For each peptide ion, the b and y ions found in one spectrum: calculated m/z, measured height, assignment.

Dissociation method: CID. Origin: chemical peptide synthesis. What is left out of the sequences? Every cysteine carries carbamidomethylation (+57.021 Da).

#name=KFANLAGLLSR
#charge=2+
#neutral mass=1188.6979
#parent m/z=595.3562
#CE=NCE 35
m/z (Th)	height	Ion
175.119	17	y1+
262.151	55	y2+
273.174	1	y5++
276.171	75	b2+
323.190	1	b6++
347.208	51	b3+
351.700	3	b7++
365.235	18	y7++
375.235	119	y3+
408.242	4	b8++
422.256	4	y8++
461.251	33	b4+
488.319	62	y4+
508.300	6	b10++
531.309	25	y10++
545.341	549	y5+
574.335	157	b5+
616.378	932	y6+
645.372	128	b6+
702.393	23	b7+
729.462	302	y7+
815.477	81	b8+
843.505	390	y8+
914.542	982	y9+
928.561	90	b9+
1015.594	44	b10+
1061.610	999	y10+

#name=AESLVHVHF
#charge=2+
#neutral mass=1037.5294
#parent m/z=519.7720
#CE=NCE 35
m/z (Th)	height	Ion
166.086	227	y1+
201.087	173	b2+
270.140	114	y4++
288.119	170	b3+
303.145	161	y2+
319.169	47	b6++
319.674	47	y5++
376.216	74	y6++
401.203	107	b4+
402.214	145	y3+
419.732	960	y7++
437.233	999	b8++
484.253	146	y8++
500.271	198	b5+
539.273	380	y4+
637.330	152	b6+
638.341	351	y5+
736.399	108	b7+
751.425	82	y6+
838.457	306	y7+
873.458	279	b8+

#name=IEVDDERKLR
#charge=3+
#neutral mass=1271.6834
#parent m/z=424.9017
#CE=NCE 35
m/z (Th)	height	Ion
144.605	1	y2++
175.119	21	y1+
243.134	173	b2+
286.703	25	y4++
288.203	6	y2+
342.202	56	b3+
351.224	388	y5++
408.738	57	y6++
416.298	23	y3+
429.204	1	b7++
457.229	14	b4+
466.251	81	y7++
493.251	3	b8++
515.786	999	y8++
572.256	101	b5+
572.399	101	y4+
580.307	325	y9++
701.299	4	b6+
701.442	4	y5+
816.469	1	y6+
857.400	1	b7+
985.495	1	b8+

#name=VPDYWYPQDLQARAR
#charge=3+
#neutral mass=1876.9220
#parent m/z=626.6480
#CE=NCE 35
m/z (Th)	height	Ion
197.128	25	b2+
201.632	5	y3++
246.156	7	y2+
301.180	7	y5++
312.155	42	b3+
357.722	158	y6++
402.257	9	y3+
415.236	12	y7++
473.294	4	y4+
475.219	53	b4+
479.265	11	y8++
527.791	479	y9++
601.353	1	y5+
609.323	384	y10++
661.298	51	b5+
702.363	780	y11++
714.437	26	y6+
783.894	291	y12++
816.894	7	b13++
824.361	52	b6+
829.464	3	y7+
841.408	999	y13++
852.412	15	b14++
889.934	198	y14++
921.414	3	b7+
1049.473	2	b8+
1054.575	3	y9+
1164.500	38	b9+
1403.718	2	y11+
1405.642	1	b11+

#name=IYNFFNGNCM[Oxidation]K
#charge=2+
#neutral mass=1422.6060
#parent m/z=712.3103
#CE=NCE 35
m/z (Th)	height	Ion
277.155	112	b2+
294.148	105	y2+
313.125	8	y5++
370.147	14	y6++
391.198	210	b3+
443.681	20	y7++
454.179	92	y3+
517.215	23	y8++
538.266	176	b4+
568.222	84	y4+
574.237	206	y9++
625.243	371	y5+
655.768	999	y10++
685.334	208	b5+
739.286	407	y6+
799.377	104	b6+
856.399	38	b7+
886.355	537	y7+
970.442	35	b8+
1033.423	320	y8+
1130.472	74	b9+
1147.466	440	y9+
1277.508	378	b10+
1310.529	17	y10+

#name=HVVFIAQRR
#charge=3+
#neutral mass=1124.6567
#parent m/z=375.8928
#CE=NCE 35
m/z (Th)	height	Ion
119.071	1	b2++
166.114	11	y2++
175.119	77	y1+
230.143	6	y3++
237.135	217	b2+
242.139	1	b4++
265.662	16	y4++
298.681	5	b5++
322.204	22	y5++
331.220	18	y2+
334.200	9	b6++
336.203	22	b3+
395.738	71	y6++
398.229	4	b7++
445.272	999	y7++
459.279	17	y3+
476.280	33	b8++
483.271	69	b4+
494.806	984	y8++
530.316	15	y4+
596.355	24	b5+
643.400	3	y5+
667.393	4	b6+
790.468	2	y6+
795.451	1	b7+

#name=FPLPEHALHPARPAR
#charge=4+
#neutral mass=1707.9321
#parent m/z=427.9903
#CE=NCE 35
m/z (Th)	height	Ion
167.108	1	y4+++
172.108	1	y3++
175.119	15	y1+
245.128	53	b2+
246.156	11	y2+
250.159	3	y4++
268.824	13	y7+++
306.519	9	y8+++
330.198	28	y9+++
334.204	47	y6++
343.209	14	y3+
348.187	5	b9+++
358.213	30	b3+
361.187	58	b6++
375.884	95	y10+++
380.538	4	b10+++
396.706	43	b7++
402.733	54	y7++
404.217	17	b11+++
418.899	84	y11+++
451.250	834	y12+++
453.248	10	b8++
455.265	4	b4+
456.251	21	b12+++
459.275	94	y8++
488.944	770	y13+++
494.794	132	y9++
499.310	17	y4+
512.281	10	b14+++
521.295	999	y14+++
521.777	999	b9++
563.323	52	y10++
570.303	7	b10++
570.347	7	y5+
584.308	32	b5+
627.844	22	y11++
667.400	4	y6+
676.371	249	y12++
683.873	2	b12++
721.367	10	b6+
732.913	3	y13++
767.917	1	b14++
792.404	3	b7+
905.488	2	b8+

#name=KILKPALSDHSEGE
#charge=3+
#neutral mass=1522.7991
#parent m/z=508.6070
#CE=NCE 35
m/z (Th)	height	Ion
148.060	46	y1+
178.139	2	b3++
205.082	187	y2+
242.186	105	b2+
290.713	9	b5++
326.231	19	b6++
334.124	25	y3+
337.125	32	y6++
355.270	99	b3+
380.641	25	y7++
382.773	72	b7++
421.157	79	y4+
426.289	27	b8++
437.183	28	y8++
472.701	16	y9++
483.365	80	b4+
483.803	80	b9++
521.228	69	y10++
552.332	232	b10++
558.215	59	y5+
580.418	61	b5+
585.275	142	y11++
595.848	252	b11++
641.817	682	y12++
651.455	352	b6+
660.370	691	b12++
673.242	59	y6+
688.880	999	b13++
698.359	963	y13++
760.274	272	y7+
764.539	18	b7+
851.571	8	b8+
873.358	74	y8+
944.396	19	y9+
966.598	18	b9+
1041.448	252	y10+
1103.657	1	b10+
1169.543	11	y11+
1190.689	1	b11+

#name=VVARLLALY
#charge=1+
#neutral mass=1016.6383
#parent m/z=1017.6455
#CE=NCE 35
m/z (Th)	height	Ion
295.165	5	y2+
366.202	29	y3+
426.282	286	b4+
479.286	24	y4+
539.366	99	b5+
592.370	35	y5+
652.450	147	b6+
723.488	567	b7+
748.472	116	y6+
819.509	226	y7+
836.572	999	b8+
918.577	24	y8+

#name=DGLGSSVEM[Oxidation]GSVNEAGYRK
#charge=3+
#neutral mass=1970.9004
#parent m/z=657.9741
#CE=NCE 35
m/z (Th)	height	Ion
262.153	1	y4++
286.140	39	b3+
297.672	6	y5++
303.214	1	y2+
343.161	23	b4+
419.214	2	y7++
430.193	17	b5+
466.277	1	y3+
512.265	4	y9++
517.225	7	b6+
523.299	3	y4+
540.775	9	y10++
614.293	28	y11++
616.294	13	b7+
678.814	106	y12++
723.378	1	y6+
728.348	97	y13++
745.336	2	b8+
771.865	208	y14++
815.380	189	y15++
837.421	2	y7+
843.891	999	y16++
892.372	4	b9+
900.433	24	y17++
913.405	2	b18++
928.944	1	y18++
936.490	2	y8+
1080.543	1	y10+
1135.494	1	b12+
1227.579	1	y11+